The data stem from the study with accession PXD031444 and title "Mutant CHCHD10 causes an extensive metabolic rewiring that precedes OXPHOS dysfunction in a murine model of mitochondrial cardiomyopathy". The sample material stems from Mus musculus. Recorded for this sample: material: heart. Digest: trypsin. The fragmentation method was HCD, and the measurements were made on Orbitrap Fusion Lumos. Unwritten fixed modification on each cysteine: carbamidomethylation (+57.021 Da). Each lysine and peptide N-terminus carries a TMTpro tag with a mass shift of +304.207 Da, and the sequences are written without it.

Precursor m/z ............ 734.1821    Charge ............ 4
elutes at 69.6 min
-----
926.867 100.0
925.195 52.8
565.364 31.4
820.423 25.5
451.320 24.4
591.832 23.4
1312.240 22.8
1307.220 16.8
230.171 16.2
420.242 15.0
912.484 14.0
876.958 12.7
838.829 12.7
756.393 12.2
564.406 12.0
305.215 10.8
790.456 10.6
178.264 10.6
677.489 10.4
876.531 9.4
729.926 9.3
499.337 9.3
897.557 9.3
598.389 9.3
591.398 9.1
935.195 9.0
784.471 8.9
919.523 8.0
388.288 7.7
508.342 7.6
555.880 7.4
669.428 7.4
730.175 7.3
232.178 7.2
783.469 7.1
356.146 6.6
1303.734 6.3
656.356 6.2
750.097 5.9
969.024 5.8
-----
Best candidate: DLQHRLDEAEQLALKGGK, uncertain, 50%; else DLQHRLDEAEQIALKGGK, uncertain, 50%
I/L variants: identical fragment masses.
Measured neutral mass: 2932.699 Da
Peak identities, taking the likeliest candidate:
| m/z | ion |
|---|---|
| 565.364 | y3 |
| 820.423 | b11 2+ |
| 451.320 | y1 |
| 591.832 | b7 2+ |
| 420.242 | b1 |
| 912.484 | b13 2+ |
| 876.958 | b12 2+ |
| 838.829 | y17 3+ |
| 756.393 | b10 2+ |
| 305.215 | intact tag |
| 790.456 | b15 3+ |
| 876.531 | y11 2+ |
| 729.926 | p-NH3 4+ |
| 499.337 | y4 2+ |
| 591.398 | y6 2+ |
| 508.342 | y2 |
| 555.880 | y5 2+ |
| 730.175 | p-NH3 4+ iso1 |
| 656.356 | b8 2+ |
| 969.024 | b14 2+ |